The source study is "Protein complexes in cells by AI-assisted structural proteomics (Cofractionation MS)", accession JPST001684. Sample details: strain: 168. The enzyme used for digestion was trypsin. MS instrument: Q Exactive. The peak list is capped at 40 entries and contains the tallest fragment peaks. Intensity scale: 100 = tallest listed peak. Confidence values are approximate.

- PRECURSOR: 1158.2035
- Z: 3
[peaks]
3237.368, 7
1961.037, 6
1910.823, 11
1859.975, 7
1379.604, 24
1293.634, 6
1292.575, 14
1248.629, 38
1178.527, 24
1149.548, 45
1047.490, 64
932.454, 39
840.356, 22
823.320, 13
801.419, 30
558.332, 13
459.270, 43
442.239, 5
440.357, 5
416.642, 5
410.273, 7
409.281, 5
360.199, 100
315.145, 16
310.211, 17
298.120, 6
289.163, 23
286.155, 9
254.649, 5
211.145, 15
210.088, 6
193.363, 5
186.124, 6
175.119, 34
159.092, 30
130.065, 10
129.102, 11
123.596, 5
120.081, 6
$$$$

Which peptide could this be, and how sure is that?
GKYDDNFPLVVWQTGSGTQSNMN(deam)MNEVVANR
Match confidence: 99%

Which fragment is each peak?
175.119 y_1, 289.163 y_2, 360.199 y_3, 459.270 y_4, 558.332 y_5, 801.419 y_7, 932.454 y_8, 1047.490 y_9, 1178.527 y_10, 1292.575 y_11, 1379.604 y_12, 1910.823 y_18, 186.124 b_2, 840.356 b_7, 1149.548 b_10, 1248.629 b_11, 442.239 y_4-NH3, 823.320 b_7-NH3, 211.145 internal PL, 286.155 internal VW, 310.211 internal PLV, 315.145 internal WQ, 409.281 internal PLVV, 120.081 immonium F, 159.092 immonium W

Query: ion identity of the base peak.
You are looking at y_3 at m/z 360.199, which corresponds to the last 3 residues (ANR), charge 1+.

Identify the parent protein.
Fumarate hydratase class II (fumC, P07343), residues 82 to 112.